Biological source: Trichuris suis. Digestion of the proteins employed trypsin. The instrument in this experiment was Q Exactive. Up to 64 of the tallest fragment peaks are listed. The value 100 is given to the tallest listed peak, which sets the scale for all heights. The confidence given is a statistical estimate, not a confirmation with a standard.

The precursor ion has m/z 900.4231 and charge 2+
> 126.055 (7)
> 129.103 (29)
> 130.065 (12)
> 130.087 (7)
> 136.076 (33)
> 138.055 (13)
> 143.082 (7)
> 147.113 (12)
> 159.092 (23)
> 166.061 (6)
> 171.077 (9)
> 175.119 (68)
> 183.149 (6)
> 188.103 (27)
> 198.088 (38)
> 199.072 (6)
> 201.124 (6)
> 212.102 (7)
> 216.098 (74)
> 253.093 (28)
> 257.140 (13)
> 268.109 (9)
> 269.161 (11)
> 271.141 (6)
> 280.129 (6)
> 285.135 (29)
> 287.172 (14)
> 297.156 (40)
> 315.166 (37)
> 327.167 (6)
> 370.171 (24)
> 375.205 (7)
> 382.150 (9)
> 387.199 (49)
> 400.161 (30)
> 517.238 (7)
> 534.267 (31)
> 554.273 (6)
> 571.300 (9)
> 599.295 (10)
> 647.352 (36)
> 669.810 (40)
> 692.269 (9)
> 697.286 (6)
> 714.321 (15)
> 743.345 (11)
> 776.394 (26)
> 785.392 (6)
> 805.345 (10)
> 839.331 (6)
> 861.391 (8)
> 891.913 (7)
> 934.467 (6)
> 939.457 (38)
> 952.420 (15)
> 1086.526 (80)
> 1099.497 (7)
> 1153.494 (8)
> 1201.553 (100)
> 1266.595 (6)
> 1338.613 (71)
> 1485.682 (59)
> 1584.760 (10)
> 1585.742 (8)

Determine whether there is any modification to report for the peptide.
No, nothing to report.

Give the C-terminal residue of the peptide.
R, that is, arginine.

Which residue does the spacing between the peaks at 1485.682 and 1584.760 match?
Gap: 99.078 | Match: valine (V) | Residue mass: 99.068

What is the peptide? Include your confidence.
NTVFHDFYELFPDR
Estimated probability: 0.99
Lower-ranked matches: nothing close

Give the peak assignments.
imm(Y) 136.076 | y1 175.119 | a2 188.103 | b2-H2O 198.088 | b2-NH3 199.072 | int. TV 201.124 | b2 216.098 | int. HD 253.093 | int. FH-CO 257.140 | int. FH 285.135 | a3 287.172 | b3-H2O 297.156 | b3 315.166 | y3-NH3 370.171 | y3 387.199 | int. FHD 400.161 | y4-NH3 517.238 | y4 534.267 | a5 571.300 | b5 599.295 | y5 647.352 | y10 2+ 669.810 | b6 714.321 | y11 2+ 743.345 | y6 776.394 | b7 861.391 | p-NH3 2+ 891.913 | y7 939.457 | y8 1086.526 | b9 1153.494 | y9 1201.553 | y10 1338.613 | y11 1485.682 | y12 1584.760

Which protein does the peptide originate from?
Alpha-1,4 glucan phosphorylase (M514_10296, A0A085NIT5), residues 834 to 847 (not unique: other genes encoding it, 1).

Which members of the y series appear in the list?
y1, y3, y4, y5, y6, y7, y8, y9, y10, y11 and y12.

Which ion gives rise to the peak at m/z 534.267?
At m/z 534.267: y4, corresponding to the last 4 residues (FPDR), charge 1+.